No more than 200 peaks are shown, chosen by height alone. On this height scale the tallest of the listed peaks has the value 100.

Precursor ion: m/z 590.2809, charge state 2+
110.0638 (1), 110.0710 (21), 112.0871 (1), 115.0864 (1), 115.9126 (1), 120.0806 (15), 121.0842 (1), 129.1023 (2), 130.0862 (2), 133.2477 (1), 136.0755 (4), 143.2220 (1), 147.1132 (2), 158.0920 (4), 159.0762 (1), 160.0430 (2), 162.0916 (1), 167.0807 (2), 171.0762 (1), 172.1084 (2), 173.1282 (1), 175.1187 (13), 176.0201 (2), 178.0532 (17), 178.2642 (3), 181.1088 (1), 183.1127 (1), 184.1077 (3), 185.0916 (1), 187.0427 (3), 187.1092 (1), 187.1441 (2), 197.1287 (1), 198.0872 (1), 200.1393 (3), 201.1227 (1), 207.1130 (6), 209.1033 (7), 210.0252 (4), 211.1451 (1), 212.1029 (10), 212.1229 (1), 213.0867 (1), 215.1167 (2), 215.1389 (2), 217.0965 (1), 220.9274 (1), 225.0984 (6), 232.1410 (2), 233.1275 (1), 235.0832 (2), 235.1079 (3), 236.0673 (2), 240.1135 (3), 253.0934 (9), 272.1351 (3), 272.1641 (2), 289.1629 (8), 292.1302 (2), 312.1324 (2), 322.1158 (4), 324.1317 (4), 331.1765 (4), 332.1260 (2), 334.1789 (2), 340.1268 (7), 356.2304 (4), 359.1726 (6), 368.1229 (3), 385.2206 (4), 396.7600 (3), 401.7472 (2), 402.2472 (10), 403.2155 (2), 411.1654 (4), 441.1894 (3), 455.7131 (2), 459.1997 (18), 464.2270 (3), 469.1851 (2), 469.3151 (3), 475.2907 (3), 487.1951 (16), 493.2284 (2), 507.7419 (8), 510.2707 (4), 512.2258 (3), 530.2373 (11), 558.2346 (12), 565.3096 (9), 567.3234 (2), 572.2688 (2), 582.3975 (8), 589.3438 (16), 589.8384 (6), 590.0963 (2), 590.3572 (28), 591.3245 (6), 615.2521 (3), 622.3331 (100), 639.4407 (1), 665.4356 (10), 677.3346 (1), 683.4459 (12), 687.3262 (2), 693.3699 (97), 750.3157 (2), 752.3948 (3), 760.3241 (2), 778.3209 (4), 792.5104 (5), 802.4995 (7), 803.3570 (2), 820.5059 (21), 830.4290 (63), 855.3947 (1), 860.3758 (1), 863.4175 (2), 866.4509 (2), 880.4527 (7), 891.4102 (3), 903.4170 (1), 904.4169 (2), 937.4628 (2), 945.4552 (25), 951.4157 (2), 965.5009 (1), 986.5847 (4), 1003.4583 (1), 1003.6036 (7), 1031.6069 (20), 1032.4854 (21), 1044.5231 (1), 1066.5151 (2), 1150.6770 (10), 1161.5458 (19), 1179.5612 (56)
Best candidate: FSDHAGYLGGR (0.99)
Formula: C52H74N16O16 | Matched intensity: 62% | Cleavages seen: 10 of 10 | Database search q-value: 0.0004 | Precursor neutral mass: 1178.547 Da | Cleavage: one end was not made by the enzyme | Order taken from the database: none
Matched peaks: imm(H) = 110.0710 | imm(R-NH3) = 112.0871 | imm(F) = 120.0806 | imm(F) M+1 = 121.0842 | imm(Y) = 136.0755 | y1-NH3 = 158.0920 | y1 = 175.1187 | internal-HA-CO = 181.1088 | a2 = 207.1130 | internal-HA = 209.1033 | y2-NH3 = 215.1167 | b2-H2O = 217.0965 | internal-DH-CO = 225.0984 | y2 = 232.1410 | b2 = 235.1079 | internal-DH = 253.0934 | y3-NH3 = 272.1351 | y3 = 289.1629 | internal-AGY = 292.1302 | internal-SDH-H2O = 322.1158 | internal-DHA = 324.1317 | b3-H2O = 332.1260 | internal-GYL = 334.1789 | internal-SDH = 340.1268 | y4-NH3 = 385.2206 | y4 = 402.2472 | internal-SDHA = 411.1654 | a4 = 459.1997 | y9-H2O++ = 464.2270 | b4-H2O = 469.1851 | b4 = 487.1951 | y10-H2O++ = 507.7419 | a5 = 530.2373 | b5 = 558.2346 | y5 = 565.3096 | b6 = 615.2521 | y6 = 622.3331 | y7 = 693.3699 | b7 = 778.3209 | y8 = 830.4290 | b8 = 891.4102 | y9 = 945.4552 | y10 = 1032.4854 | parent = 1179.5612

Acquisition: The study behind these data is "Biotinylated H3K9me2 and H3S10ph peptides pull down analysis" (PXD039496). Source organism: Mus musculus. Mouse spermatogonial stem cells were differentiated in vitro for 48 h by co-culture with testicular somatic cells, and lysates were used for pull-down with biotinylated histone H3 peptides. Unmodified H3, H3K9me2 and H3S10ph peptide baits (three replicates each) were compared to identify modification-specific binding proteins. Recorded for this sample: strain: EGFP-SSC cell line; material: spermatogonial stem cell lysate; treatment: H3S10ph peptide bait; time: 48 h differentiation co-culture; extract: biotin-streptavidin peptide pull-down, on-bead digest. Peptides were produced with trypsin as the protease. For these measurements the instrument was Orbitrap Fusion Lumos. Where isotope peaks gave a fragment's charge, it was converted to its singly charged m/z.